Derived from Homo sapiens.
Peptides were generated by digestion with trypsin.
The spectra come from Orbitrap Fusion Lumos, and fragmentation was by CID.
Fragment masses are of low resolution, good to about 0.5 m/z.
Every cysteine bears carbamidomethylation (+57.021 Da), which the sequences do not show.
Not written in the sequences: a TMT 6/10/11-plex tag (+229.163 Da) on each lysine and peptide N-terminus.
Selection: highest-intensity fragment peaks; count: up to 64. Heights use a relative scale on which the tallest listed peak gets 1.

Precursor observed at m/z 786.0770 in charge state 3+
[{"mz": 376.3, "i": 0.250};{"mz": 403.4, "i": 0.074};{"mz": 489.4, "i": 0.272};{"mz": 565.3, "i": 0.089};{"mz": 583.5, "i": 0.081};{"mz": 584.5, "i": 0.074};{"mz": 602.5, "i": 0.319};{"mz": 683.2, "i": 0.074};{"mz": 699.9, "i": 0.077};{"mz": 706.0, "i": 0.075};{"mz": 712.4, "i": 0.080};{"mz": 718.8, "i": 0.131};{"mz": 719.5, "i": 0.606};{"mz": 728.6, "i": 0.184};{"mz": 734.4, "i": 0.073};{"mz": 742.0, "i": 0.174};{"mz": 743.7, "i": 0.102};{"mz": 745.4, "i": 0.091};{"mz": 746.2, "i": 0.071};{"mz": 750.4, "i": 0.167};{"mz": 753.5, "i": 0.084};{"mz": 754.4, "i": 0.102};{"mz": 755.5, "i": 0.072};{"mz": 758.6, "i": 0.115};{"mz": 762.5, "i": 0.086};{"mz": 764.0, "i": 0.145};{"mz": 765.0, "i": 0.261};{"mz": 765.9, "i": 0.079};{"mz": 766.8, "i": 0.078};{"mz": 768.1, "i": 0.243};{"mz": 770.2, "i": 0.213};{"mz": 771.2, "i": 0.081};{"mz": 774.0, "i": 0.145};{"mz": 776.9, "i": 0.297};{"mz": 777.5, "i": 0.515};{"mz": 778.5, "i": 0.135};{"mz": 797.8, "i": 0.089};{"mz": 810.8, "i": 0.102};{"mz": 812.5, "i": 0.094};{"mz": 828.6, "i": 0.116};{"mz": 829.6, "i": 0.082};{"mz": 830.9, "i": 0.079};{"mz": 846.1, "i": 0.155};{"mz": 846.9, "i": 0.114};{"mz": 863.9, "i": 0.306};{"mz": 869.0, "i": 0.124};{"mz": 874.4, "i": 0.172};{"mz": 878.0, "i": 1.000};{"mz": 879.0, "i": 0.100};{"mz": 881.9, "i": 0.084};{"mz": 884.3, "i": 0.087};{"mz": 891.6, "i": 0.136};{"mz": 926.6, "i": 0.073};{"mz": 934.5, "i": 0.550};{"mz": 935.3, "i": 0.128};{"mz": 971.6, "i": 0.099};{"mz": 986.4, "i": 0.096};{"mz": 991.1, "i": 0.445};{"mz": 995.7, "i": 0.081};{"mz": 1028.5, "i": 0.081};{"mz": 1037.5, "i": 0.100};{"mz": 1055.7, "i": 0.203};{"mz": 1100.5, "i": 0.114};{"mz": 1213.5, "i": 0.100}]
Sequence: DSSNGAIYGADCSNILLK
Assignment confidence: 90%
Mods: only the fixed ones
Calculated mass: 2355.2146 Da
Precursor mass error: -2.3 ppm
Matched intensity: 34%
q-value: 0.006
Protein: Serine-protein kinase ATM (ATM, Q13315)
Protein positions: 130-147
Measured neutral mass: 2355.209 Da
Order taken from the database: D1-I7, G9-A10, D11-I15
Explained peaks: y1 = 376.3, y2 = 489.4, b10²⁺ = 583.5, y3 = 602.5, y11²⁺ = 742.0, b14-H2O²⁺ or y5-NH3 = 812.5, b15-H2O²⁺ = 869.0, b7 = 874.4, b15²⁺ = 878.0, b16²⁺ = 934.5, b17²⁺ = 991.1, b8 = 1037.5